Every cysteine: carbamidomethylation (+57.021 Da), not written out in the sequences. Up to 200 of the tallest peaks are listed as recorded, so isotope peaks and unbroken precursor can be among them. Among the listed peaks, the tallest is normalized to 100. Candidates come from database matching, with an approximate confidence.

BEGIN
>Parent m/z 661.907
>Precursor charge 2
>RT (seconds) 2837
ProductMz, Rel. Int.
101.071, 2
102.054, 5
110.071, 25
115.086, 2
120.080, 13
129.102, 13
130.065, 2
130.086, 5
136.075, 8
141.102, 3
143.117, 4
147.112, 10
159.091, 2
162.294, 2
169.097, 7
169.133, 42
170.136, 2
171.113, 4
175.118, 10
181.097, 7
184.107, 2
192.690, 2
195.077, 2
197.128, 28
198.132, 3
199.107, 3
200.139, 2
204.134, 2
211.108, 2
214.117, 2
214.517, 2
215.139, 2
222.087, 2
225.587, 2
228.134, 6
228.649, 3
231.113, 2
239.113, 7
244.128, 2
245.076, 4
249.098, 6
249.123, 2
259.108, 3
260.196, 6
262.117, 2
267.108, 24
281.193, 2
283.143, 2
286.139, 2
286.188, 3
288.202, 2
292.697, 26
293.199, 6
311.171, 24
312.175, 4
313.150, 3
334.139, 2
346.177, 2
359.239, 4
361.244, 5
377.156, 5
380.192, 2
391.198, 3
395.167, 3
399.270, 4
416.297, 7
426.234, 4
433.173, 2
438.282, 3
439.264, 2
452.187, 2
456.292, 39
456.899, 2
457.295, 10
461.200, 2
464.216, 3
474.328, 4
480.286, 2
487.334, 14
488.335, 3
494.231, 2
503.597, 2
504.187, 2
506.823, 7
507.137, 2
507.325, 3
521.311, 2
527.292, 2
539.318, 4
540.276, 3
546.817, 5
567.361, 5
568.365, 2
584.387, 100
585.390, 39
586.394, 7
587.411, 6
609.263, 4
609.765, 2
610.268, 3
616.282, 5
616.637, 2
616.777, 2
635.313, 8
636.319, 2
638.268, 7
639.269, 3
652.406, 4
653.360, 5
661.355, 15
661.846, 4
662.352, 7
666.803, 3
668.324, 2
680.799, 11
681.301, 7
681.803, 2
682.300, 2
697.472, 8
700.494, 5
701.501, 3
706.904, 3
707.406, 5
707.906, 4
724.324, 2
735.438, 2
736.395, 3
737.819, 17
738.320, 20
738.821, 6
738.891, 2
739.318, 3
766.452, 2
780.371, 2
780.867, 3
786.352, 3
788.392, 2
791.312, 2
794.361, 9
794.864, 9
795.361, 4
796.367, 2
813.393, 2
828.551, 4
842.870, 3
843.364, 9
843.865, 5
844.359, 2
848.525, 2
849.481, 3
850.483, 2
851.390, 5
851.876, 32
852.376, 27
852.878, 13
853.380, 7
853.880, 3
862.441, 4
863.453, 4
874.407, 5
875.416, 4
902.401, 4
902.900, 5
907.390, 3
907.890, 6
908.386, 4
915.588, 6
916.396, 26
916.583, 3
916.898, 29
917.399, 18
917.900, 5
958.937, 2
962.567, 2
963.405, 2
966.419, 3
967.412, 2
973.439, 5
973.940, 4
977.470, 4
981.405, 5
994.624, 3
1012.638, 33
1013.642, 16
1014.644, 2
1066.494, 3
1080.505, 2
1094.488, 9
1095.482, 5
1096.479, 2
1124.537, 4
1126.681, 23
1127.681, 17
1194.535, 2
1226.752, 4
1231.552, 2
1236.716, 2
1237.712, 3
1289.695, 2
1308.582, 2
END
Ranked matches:
* PVNPSQILLTLK [firm, 99%]
Elemental formula: C61H107N15O17
Theoretical neutral mass: 1321.7969 Da
Cleavages seen: 10 of 11
Neutral mass: 1321.799 Da
Stretches of unproven order: P1-V2
What each peak is: 147.112 -> y1; 260.196 -> y2; 361.244 -> y3; 474.328 -> y4; 587.411 -> y5; 700.494 -> y6; 828.551 -> y7; 915.588 -> y8; 1012.638 -> y9; 506.823 -> y9++; 1126.681 -> y10; 197.128 -> b2; 311.171 -> b3; 736.395 -> b7; 849.481 -> b8; 962.567 -> b9; 129.102 -> y1-H2O; 130.086 -> y1-NH3; 994.624 -> y9-H2O; 391.198 -> b4-NH3; 169.133 -> a2; 313.150 -> PSQ internal; 426.234 -> PSQI internal; 539.318 -> PSQIL internal; 652.406 -> PSQILL internal; 101.071 -> immonium Q; 170.136 -> a2 isotope; 198.132 -> b2 isotope; 312.175 -> b3 isotope; 507.325 -> y9++ isotope; 701.501 -> y6 isotope; 850.483 -> b8 isotope; 1013.642 -> y9 isotope; 1014.644 -> y9 2nd isotope; 1127.681 -> y10 isotope

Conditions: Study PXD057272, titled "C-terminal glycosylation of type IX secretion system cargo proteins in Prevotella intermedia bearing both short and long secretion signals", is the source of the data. Sample organism: Prevotella intermedia ATCC 25611 = DSM 20706. Sample details: strain: ATCC 25611; medium: brain-heart infusion and tryptic soy broth with hemin, vitamin K and cysteine; time: 24 h growth. enzyme=trypsin. Instrument for these spectra: Orbitrap Fusion Lumos.